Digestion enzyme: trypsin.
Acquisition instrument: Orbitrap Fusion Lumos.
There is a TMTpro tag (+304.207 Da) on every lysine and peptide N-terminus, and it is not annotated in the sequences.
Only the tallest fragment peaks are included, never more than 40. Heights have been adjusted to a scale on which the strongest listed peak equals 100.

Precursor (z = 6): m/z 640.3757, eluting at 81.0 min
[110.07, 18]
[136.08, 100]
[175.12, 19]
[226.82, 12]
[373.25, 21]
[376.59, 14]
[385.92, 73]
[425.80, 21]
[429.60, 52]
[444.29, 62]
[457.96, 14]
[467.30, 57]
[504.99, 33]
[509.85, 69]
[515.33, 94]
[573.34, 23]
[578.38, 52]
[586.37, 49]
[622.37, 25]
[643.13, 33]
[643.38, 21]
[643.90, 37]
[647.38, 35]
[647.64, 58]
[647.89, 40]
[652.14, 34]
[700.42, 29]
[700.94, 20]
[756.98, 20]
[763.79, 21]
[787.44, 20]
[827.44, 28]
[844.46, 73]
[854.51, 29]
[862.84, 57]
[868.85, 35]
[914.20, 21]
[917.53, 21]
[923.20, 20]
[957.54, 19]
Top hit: KIPAHMIIIASHRPDITTYLLGSNAAAVVR [99%]
Elemental formula: C161[13C]14H292N44[15N]4O45S; Monoisotopic mass: 3836.2108 Da; Intensity explained: 67%; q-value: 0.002; Observed mass: 3836.211 Da
Fragment annotation:
[110.07, 18] [imm. H]
[136.08, 100] [imm. Y]
[175.12, 19] [y1]
[226.82, 12] [none]
[373.25, 21] [y3]
[376.59, 14] [none]
[385.92, 73] [b5³⁺]
[425.80, 21] [b2²⁺]
[429.60, 52] [b6³⁺]
[444.29, 62] [y4]
[457.96, 14] [none]
[467.30, 57] [b7³⁺]
[504.99, 33] [b8³⁺]
[509.85, 69] [b4²⁺]
[515.33, 94] [y5]
[573.34, 23] [none]
[578.38, 52] [b5²⁺]
[586.37, 49] [y6]
[622.37, 25] [none]
[643.13, 33] [none]
[643.38, 21] [none]
[643.90, 37] [b6²⁺]
[647.38, 35] [none]
[647.64, 58] [none]
[647.89, 40] [none]
[652.14, 34] [none]
[700.42, 29] [none]
[700.94, 20] [none]
[756.98, 20] [b8²⁺]
[763.79, 21] [b15³⁺]
[787.44, 20] [y8]
[827.44, 28] [y9-NH3]
[844.46, 73] [y9]
[854.51, 29] [none]
[862.84, 57] [none]
[868.85, 35] [b18³⁺]
[914.20, 21] [none]
[917.53, 21] [none]
[923.20, 20] [b19³⁺]
[957.54, 19] [y10]